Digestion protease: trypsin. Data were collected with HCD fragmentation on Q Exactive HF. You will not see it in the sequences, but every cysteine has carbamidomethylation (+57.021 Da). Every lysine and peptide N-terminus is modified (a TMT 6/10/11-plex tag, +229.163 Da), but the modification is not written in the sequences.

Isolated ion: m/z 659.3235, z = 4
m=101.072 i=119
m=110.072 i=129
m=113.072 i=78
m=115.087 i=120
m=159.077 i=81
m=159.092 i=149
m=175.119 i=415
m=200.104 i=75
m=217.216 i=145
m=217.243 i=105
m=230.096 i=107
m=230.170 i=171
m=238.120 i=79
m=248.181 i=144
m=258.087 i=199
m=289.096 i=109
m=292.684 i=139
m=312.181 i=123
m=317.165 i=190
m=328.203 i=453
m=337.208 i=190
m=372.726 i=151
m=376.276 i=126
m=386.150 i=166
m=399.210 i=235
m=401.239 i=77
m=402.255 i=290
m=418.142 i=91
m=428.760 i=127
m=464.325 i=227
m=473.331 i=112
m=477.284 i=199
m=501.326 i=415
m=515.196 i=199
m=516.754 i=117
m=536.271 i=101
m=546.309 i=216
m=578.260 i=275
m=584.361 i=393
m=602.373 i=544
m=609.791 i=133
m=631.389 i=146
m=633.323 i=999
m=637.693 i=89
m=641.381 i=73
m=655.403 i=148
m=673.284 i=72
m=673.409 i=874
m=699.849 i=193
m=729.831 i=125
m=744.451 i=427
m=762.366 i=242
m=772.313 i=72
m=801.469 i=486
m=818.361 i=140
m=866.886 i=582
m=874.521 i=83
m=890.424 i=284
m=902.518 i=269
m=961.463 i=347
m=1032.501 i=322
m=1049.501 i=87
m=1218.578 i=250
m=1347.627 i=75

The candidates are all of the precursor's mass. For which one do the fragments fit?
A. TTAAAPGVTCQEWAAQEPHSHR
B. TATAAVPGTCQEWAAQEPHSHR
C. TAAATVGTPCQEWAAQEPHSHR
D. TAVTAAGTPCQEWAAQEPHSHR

TAVTAAGTPCQEWAAQEPHSHR, option D. Matching the b and y ions to the spectrum gives 15 for A, 17 for B, 21 for C and 24 for D.

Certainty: almost certain
Marked peaks: 175.119 y1+ +R; 312.181 y2+ +H; 399.210 y3+ +S; 536.271 y4+ +H; 633.323 y5+ +P; 317.165 y5++; 762.366 y6+ +E; 890.424 y7+ +Q; 961.463 y8+ +A; 1032.501 y9+ +A; 516.754 y9++; 1218.578 y10+ +W; 609.791 y10++; 1347.627 y11+ +E; 818.361 y13++ +CQ; 866.886 y14++ +P; 578.260 y14+++; 402.255 b2+ +TA; 501.326 b3+ +V; 602.373 b4+ +T; 673.409 b5+ +A; 744.451 b6+ +A; 801.469 b7+ +G; 902.518 b8+ +T; 729.831 y12-NH3++; 584.361 b4-H2O+; 655.403 b5-H2O+; 473.331 a3+; 874.521 a8+; 159.077 int(GT); 200.104 int(AQ); 289.096 int(CQ); 386.150 int(PCQ); 418.142 int(CQE); 515.196 int(PCQE); 772.313 int(PCQEWA); 101.072 Q immonium; 110.072 H immonium; 159.092 W immonium; 230.170 intact tag